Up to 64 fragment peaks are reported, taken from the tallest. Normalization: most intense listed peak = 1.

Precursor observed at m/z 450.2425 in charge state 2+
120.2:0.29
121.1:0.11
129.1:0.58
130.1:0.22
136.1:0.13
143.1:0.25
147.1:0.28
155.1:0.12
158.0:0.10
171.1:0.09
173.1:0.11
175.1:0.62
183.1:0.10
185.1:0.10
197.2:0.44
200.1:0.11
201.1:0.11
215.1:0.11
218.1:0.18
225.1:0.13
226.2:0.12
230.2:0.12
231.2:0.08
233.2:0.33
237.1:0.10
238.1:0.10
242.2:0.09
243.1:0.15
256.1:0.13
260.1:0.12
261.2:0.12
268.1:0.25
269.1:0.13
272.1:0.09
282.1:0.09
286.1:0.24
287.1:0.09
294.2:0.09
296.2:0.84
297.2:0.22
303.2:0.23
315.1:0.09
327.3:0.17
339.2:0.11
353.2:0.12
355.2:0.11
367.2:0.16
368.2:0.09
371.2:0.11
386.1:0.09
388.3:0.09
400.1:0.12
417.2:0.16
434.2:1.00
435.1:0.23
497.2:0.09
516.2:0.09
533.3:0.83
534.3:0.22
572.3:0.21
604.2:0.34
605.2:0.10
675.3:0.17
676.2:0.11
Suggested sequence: (-17.03)-QIAAVMQR
Posterior probability: 99%
Modifications: ammonia loss on the N-terminus
Elemental formula: C38H66N12O11S
Protein match: Aspartate aminotransferase, cytoplasmic (Got1, P05201)
Residues whose order the peaks leave open: Q1-I2
Ion assignments:
120.2:0.29 <unknown>
121.1:0.11 <unknown>
129.1:0.58 <unknown>
130.1:0.22 <unknown>
136.1:0.13 <unknown>
143.1:0.25 <unknown>
147.1:0.28 <unknown>
155.1:0.12 <unknown>
158.0:0.10 <y1-NH3+>
171.1:0.09 <unknown>
173.1:0.11 <unknown>
175.1:0.62 <y1+>
183.1:0.10 <unknown>
185.1:0.10 <unknown>
197.2:0.44 <a2+>
200.1:0.11 <unknown>
201.1:0.11 <unknown>
215.1:0.11 <unknown>
218.1:0.18 <unknown>
225.1:0.13 <b2+>
226.2:0.12 <unknown>
230.2:0.12 <unknown>
231.2:0.08 <unknown>
233.2:0.33 <unknown>
237.1:0.10 <unknown>
238.1:0.10 <unknown>
242.2:0.09 <unknown>
243.1:0.15 <unknown>
256.1:0.13 <unknown>
260.1:0.12 <unknown>
261.2:0.12 <unknown>
268.1:0.25 <a3+>
269.1:0.13 <unknown>
272.1:0.09 <unknown>
282.1:0.09 <unknown>
286.1:0.24 <y2-NH3+>
287.1:0.09 <unknown>
294.2:0.09 <unknown>
296.2:0.84 <b3+>
297.2:0.22 <unknown>
303.2:0.23 <y2+>
315.1:0.09 <unknown>
327.3:0.17 <unknown>
339.2:0.11 <unknown>
353.2:0.12 <unknown>
355.2:0.11 <unknown>
367.2:0.16 <b4+>
368.2:0.09 <unknown>
371.2:0.11 <unknown>
386.1:0.09 <unknown>
388.3:0.09 <unknown>
400.1:0.12 <unknown>
417.2:0.16 <y3-NH3+>
434.2:1.00 <y3+>
435.1:0.23 <y3+ isotope>
497.2:0.09 <unknown>
516.2:0.09 <y4-NH3+>
533.3:0.83 <y4+>
534.3:0.22 <y4+ isotope>
572.3:0.21 <unknown>
604.2:0.34 <y5+>
605.2:0.10 <y5+ isotope>
675.3:0.17 <y6+>
676.2:0.11 <unknown>

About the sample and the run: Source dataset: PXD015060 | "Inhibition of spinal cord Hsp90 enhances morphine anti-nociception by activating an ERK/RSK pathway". Biological source: Mus musculus. Experimental condition: material: spinal cord lysate; extract: SDS-PAGE gel slice, in-gel trypsin digest. Instrument = Orbitrap Fusion Lumos. Low-resolution MS/MS; allow 0.5 m/z on fragment masses.